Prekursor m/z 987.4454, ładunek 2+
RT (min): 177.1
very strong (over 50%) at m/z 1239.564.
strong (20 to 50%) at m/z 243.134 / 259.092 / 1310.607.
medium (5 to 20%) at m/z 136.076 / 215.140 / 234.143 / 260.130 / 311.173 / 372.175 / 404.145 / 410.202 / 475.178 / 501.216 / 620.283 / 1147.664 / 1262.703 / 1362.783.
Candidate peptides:
1. IEEEYAPMLDEWYASK, good, 90%
Modifications: none
Formula: C90H128N18O30S
Precursor mass error: -0.1 ppm
Intensity explained: 76%
Cleavages seen: 6 of 15
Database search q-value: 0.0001
Source protein: AMP-dependent synthetase/ligase domain-containing protein (THAPSDRAFT_25042, B8CDL6)
Measured neutral mass: 1972.876 Da
Stretches of unproven order: I1-E2, P7-A14, S15-K16
Annotated peaks:
136.076	Y immonium
215.140	a2
234.143	y2
243.134	b2
259.092	int(EE)
372.175	b3
501.216	b4
620.283	y10²⁺
1239.564	y10
1310.607	y11

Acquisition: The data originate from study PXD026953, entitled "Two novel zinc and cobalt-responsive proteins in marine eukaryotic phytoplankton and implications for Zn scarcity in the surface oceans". Experimental condition: organism: Thalassiosira pseudonana; strain: CCMP1335; material: whole cells; treatment: zinc added (no cobalt); time: log phase; medium: EDTA-buffered trace metal seawater medium. The digest was prepared with trypsin. The experiment used Q Exactive as its mass spectrometer.